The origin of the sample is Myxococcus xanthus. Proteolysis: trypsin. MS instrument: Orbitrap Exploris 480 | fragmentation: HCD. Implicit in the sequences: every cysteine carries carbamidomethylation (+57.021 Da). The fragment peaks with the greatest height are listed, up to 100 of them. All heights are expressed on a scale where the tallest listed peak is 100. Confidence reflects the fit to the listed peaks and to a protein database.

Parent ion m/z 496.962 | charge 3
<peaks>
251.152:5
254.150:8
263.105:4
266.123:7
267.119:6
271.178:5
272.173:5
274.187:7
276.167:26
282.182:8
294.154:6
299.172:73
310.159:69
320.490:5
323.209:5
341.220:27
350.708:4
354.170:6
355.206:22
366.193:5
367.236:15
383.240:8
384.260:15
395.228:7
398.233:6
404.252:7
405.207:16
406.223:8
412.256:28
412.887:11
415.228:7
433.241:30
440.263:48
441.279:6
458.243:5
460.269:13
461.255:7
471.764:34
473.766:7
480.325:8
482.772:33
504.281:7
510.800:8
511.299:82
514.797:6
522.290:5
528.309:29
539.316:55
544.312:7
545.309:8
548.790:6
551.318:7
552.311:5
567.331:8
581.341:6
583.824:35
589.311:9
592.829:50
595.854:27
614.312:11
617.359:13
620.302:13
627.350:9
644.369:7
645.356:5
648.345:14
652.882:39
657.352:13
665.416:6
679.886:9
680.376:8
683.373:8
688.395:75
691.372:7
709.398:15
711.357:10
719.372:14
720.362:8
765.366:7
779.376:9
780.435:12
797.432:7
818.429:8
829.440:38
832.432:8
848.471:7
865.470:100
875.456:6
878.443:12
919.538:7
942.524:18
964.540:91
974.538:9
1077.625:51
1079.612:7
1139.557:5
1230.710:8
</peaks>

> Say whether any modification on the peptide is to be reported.
Yes, record biotinylation on K7.

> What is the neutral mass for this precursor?
Multiplying (m/z − 1.00728) by 3 gives a neutral mass of 1487.864 Da.

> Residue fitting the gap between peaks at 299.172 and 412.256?
Delta = 113.084; match: leucine or isoleucine (L/I) (residue mass 113.084).

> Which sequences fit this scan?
{"IANLLVK[Biotin]AGHVK": "90%"}

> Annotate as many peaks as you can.
mz,ion
383.24,y3+
440.26,y4+
511.30,y5+
865.47,y6+
433.24,y6++
964.54,y7+
482.77,y7++
1077.63,y8+
539.32,y8++
595.85,y9++
652.88,y10++
688.40,y11++
299.17,b3+
412.26,b4+
644.37,y10-NH3++
679.89,y11-NH3++
395.23,b4-NH3+
545.31,b9-NH3++
271.18,a3+
384.26,a4+
266.12,int. AGH
294.15,int. GHV
341.22,int. NLL
567.33,int. LVK[Biotin]
620.30,int. K[Biotin]AGH

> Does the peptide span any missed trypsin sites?
No, none.

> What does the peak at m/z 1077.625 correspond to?
It is y8+ at m/z 1077.625: the last 8 residues (LVKAGHVK), charge 1+.